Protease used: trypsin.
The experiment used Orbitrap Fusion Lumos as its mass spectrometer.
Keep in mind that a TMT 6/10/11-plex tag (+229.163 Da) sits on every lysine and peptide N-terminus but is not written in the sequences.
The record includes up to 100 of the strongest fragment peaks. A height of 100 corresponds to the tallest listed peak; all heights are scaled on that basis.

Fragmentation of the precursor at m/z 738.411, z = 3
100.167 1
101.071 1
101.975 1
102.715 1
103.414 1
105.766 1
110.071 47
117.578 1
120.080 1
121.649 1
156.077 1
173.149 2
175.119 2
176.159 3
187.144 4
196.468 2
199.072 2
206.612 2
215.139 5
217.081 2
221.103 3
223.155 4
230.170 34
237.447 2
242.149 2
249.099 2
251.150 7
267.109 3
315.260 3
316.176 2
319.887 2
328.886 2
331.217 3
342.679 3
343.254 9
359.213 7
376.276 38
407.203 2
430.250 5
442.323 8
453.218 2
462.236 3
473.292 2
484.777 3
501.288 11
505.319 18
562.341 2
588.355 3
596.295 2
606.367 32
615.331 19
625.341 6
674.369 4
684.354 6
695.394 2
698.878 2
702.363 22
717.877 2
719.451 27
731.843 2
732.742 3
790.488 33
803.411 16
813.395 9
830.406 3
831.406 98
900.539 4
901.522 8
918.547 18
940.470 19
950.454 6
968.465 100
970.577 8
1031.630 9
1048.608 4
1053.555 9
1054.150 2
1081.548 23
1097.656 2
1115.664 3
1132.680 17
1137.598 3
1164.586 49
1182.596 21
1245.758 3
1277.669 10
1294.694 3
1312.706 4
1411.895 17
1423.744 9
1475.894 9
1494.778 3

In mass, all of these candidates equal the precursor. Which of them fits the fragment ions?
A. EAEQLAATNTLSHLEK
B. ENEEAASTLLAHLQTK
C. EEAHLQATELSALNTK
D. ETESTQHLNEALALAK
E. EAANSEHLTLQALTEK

E. Matches among the b and y ions: 4 for A, 2 for B, 2 for C, 2 for D and 20 for E.

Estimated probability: 99%
Fragment matches: Q immonium 101.071; H immonium 110.071; internal LT-CO 187.144; internal SE-H2O 199.072; internal LT 215.139; internal SE 217.081; internal HL-CO 223.155; tag ion 230.170; internal LQ 242.149; internal EH-H2O 249.099; internal HL 251.150; internal EH 267.109; a1 331.217; b1 359.213; y1 376.276; b2 430.250; a3 473.292; b3 501.288; y2 505.319; y3-H2O 588.355; y3 606.367; b4 615.331; a5 674.369; b5-H2O 684.354; b5 702.363; y4 719.451; parent-NH3^3 732.742; y5 790.488; a6 803.411; b6-H2O 813.395; b6 831.406; y6-H2O 900.539; y6-NH3 901.522; y6 918.547; a7 940.470; b7-H2O 950.454; b7 968.465; y7 1031.630; a8 1053.555; b8 1081.548; y8 1132.680; b9-H2O 1164.586; b9 1182.596; y9 1245.758; b10-H2O 1277.669; b11 1423.744; b12 1494.778